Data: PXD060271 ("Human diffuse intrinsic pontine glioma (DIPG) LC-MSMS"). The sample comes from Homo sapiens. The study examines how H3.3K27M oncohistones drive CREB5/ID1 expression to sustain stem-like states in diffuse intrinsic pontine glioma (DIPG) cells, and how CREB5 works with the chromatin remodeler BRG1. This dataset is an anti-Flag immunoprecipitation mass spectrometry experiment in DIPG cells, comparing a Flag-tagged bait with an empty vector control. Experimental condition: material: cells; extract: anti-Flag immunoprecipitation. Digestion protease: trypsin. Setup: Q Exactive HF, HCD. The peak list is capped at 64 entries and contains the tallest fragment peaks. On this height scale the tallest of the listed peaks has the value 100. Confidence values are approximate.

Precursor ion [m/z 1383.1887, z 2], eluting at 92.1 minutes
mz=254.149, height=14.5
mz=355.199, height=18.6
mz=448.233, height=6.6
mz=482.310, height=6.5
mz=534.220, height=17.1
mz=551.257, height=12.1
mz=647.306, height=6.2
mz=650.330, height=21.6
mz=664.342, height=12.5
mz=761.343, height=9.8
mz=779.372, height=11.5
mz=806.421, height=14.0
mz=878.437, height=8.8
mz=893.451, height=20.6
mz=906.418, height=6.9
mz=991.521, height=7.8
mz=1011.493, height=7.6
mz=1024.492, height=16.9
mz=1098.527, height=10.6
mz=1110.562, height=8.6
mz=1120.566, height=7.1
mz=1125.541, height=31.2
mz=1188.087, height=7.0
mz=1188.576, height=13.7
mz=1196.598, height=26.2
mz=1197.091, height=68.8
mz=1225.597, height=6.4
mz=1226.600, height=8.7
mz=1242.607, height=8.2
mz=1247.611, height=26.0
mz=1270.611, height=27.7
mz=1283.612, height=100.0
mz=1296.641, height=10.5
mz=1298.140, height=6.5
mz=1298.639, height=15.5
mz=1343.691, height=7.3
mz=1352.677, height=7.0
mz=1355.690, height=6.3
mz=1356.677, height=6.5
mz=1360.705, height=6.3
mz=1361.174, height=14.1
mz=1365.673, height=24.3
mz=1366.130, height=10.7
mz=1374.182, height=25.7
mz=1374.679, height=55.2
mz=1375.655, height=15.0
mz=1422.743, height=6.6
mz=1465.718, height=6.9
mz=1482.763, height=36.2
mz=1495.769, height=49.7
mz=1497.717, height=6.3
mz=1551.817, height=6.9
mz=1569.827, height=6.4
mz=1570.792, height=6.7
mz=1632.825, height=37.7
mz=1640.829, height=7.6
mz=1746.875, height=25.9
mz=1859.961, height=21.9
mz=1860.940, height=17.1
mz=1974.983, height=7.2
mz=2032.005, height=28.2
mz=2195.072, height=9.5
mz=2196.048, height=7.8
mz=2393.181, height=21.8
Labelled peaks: b2-H2O (254.149); b3-H2O (355.199); y3 (448.233); PTYGD internal (534.220); PTYGDL internal (647.306); y5 (650.330); y7 (806.421); y8 (893.451); b8 (906.418); y9 (1024.492); y10 (1125.541); y22-H2O^2+ (1188.087); y22-NH3^2+ (1188.576); y22^2+ (1197.091); y23^2+ (1247.611); b11 (1270.611); y12 (1283.612); y24^2+ (1298.140); y24^2+ iso1 (1298.639); b12-H2O (1365.673); precursor-H2O^2+ (1374.182); precursor-NH3^2+ (1374.679); b13-NH3 (1465.718); b13 (1482.763); y14 (1495.769); y15 (1632.825); b15 (1640.829); y16 (1746.875); y17 (1859.961); y18 (1974.983); y19 (2032.005); y20 (2195.072); y22 (2393.181)
Proposed peptides: {"[Carbamidomethyl]-LTTPTYGDLNHLVSATMSGVTTC[Carbamidomethyl]LR": "leaning"}
Observed mass: 2764.363 Da